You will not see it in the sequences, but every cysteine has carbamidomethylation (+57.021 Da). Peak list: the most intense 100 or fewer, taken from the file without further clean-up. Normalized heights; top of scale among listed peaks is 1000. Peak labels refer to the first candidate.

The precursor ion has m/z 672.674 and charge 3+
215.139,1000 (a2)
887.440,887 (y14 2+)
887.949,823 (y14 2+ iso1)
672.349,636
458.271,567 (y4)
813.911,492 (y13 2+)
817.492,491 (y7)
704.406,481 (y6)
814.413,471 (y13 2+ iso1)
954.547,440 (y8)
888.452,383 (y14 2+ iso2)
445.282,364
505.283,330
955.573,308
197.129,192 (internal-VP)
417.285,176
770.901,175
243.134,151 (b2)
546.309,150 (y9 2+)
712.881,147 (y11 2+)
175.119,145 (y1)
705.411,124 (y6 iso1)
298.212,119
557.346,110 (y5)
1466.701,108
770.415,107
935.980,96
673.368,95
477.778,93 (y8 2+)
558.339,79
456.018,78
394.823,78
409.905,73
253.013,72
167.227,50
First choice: EIFSDWFHHIFVPSVR [near certain, 99%]
Modifications: none
Elemental formula: C98H134N24O23
Calculated monoisotopic mass: 2015.0054 Da
Explained intensity: 71%
Bond coverage: 10 of 15
Source protein: Jerky protein homolog (JRK, O75564)
Location: 265-280
Species: Homo sapiens
Observed mass: 2015.000 Da
Order not fixed by the main ion series: E1-I2, S4-D5, W6-F7, P13-V15

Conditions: Sample species: Homo sapiens. Recorded for this sample: run type: fraction series; strain: MHCC97H; material: cells; health: hepatocellular carcinoma; method: Q Exactive, data-dependent LC-MS/MS; fraction: fraction 20. The fragmentation method was HCD.